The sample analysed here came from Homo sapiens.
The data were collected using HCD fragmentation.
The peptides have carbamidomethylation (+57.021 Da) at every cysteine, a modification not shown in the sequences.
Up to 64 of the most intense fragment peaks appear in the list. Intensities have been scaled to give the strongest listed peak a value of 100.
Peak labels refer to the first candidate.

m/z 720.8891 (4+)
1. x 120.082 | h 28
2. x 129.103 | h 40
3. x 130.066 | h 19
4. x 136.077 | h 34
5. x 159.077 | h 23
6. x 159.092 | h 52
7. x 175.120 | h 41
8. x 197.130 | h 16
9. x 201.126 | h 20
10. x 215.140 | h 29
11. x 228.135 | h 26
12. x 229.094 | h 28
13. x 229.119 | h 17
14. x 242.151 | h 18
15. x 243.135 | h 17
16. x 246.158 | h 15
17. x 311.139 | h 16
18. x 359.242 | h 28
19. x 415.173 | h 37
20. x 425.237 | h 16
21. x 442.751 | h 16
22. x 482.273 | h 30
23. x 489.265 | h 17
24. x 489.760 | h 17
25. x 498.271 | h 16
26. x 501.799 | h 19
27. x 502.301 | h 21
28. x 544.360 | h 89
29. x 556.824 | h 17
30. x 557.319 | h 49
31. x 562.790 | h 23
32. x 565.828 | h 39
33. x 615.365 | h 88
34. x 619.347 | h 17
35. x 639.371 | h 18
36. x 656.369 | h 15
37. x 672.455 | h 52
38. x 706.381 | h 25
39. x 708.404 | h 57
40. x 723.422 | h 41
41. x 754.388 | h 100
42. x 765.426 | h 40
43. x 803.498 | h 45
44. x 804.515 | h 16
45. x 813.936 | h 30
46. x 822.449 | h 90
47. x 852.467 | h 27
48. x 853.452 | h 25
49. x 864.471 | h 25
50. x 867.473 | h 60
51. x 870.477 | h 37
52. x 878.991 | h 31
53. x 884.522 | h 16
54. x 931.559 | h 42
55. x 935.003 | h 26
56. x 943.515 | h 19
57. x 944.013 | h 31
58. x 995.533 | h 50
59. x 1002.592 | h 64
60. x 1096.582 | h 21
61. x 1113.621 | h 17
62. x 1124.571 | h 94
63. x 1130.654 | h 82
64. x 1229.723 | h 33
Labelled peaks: 175.120 = y1 +R; 246.158 = y2 +A; 359.242 = y3 +L; 544.360 = y5 +GK; 672.455 = y6 +K; 803.498 = y7 +M; 931.559 = y8 +Q; 1002.592 = y9 +A; 501.799 = y9++; 1130.654 = y10 +Q; 565.828 = y10++; 1229.723 = y11 +V; 615.365 = y11++; 708.404 = y12++ +W; 765.426 = y13++ +N; 822.449 = y14++ +N; 878.991 = y15++ +I; 943.515 = y16++ +E; 159.077 = b2 +TG; 754.388 = b7; 867.473 = b8 +L; 995.533 = b9 +Q; 498.271 = b9++; 1124.571 = b10 +E; 562.790 = b10++; 1113.621 = y10-NH3; 557.319 = y10-NH3++; 813.936 = y14-NH3++; 870.477 = y15-NH3++; 935.003 = y16-NH3++; 425.237 = b8-H2O++; 489.265 = b9-H2O++; 489.760 = b9-NH3++; 1096.582 = a10; 201.126 = internal-LD-CO; 215.140 = internal-EI-CO; 228.135 = internal-IN; 229.094 = internal-NN; 229.119 = internal-LD; 242.151 = internal-LQ; 243.135 = internal-EI; 415.173 = internal-NNW; 482.273 = internal-PRLD; 723.422 = internal-PRLDLQ; 159.092 = immonium W; 502.301 = y9++ iso1; 944.013 = y16++ iso1
Best match: TGNPRLDLQEINNWVQAQMKGKLAR
P(correct): 99%
Chemical formula: C124H206N40O37S
Calculated mass: 2879.5188 Da
Precursor mass error: +2.9 ppm
Bonds covered: 18 of 24
Organism: Homo sapiens
Precursor neutral mass: 2879.527 Da